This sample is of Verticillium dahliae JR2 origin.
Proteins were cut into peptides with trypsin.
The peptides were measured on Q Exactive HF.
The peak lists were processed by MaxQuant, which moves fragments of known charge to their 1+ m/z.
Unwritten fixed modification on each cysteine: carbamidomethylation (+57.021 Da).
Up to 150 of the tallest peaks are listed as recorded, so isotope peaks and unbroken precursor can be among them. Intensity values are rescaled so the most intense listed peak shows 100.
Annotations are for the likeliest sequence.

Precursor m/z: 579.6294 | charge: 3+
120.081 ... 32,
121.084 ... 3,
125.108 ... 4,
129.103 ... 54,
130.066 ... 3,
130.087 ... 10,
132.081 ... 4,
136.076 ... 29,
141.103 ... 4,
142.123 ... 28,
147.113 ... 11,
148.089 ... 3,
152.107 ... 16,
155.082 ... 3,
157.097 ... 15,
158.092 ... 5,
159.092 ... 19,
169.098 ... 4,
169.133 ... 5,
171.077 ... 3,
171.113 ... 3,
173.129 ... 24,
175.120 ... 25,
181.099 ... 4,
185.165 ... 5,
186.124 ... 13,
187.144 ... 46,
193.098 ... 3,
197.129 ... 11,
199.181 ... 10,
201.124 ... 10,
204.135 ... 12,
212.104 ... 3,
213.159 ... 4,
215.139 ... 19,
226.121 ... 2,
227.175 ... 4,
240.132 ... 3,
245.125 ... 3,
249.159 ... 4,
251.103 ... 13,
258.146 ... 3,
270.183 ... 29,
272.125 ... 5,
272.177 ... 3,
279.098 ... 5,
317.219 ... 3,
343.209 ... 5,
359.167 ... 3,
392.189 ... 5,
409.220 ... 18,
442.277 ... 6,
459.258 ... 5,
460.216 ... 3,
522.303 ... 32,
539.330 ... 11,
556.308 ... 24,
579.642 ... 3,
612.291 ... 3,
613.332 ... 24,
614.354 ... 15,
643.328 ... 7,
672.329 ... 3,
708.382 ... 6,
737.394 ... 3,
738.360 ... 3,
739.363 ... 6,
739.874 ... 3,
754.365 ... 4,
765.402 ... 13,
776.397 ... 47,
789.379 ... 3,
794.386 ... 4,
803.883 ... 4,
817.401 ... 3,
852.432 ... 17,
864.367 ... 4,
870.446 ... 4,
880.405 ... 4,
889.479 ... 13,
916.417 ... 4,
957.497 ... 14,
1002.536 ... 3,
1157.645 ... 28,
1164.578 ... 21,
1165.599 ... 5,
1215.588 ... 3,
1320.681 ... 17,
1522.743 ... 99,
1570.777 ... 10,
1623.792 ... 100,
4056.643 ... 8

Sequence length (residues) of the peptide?
It contains 15 residues.

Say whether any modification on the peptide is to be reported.
No, there is none to report.

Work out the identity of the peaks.
y1 175.120, y3 409.220, y4 522.303, y5 708.382, y6 765.402, y7 852.432, y10 1164.578, y11 1320.681, y13 1522.743, y14 1623.792, b2 215.139, b11 1215.588, b13++ 738.360, y1-NH3 158.092, y2-NH3 245.125, y3-NH3 392.189, y14-NH3++ 803.883, b2-H2O 197.129, b7-H2O 739.363, a2 187.144, internal SDR 359.167, internal TSDR 460.216, imm. F 120.081, imm. W 159.092, imm. F isotope 121.084

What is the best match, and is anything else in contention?
LTSDRPSQSGWLFSR (99%)